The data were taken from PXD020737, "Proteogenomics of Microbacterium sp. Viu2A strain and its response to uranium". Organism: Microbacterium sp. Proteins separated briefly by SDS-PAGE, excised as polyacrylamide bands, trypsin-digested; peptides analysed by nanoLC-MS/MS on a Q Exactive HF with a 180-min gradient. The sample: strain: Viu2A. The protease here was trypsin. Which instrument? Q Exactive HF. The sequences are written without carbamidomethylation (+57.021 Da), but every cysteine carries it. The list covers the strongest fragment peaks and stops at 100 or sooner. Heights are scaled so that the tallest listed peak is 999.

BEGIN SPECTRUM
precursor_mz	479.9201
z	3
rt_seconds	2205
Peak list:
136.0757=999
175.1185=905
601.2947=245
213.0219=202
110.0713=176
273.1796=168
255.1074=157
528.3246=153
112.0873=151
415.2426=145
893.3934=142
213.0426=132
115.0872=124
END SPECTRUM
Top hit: DREISYELTRR, fairly confident
Share of listed intensity explained: 83%; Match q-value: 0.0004; Observed mass: 1436.738 Da; Stretches of unproven order: D1-S5, Y6-E7, L8-R10
Assignments: Imm-Y = 136.0757 | y1 = 175.1185 | b5 = 601.2947 | y4(2+) = 273.1796 | b2-17 = 255.1074 | y4-17 = 528.3246 | Imm-R-17 = 112.0873 | y3-17 = 415.2426 | b7 = 893.3934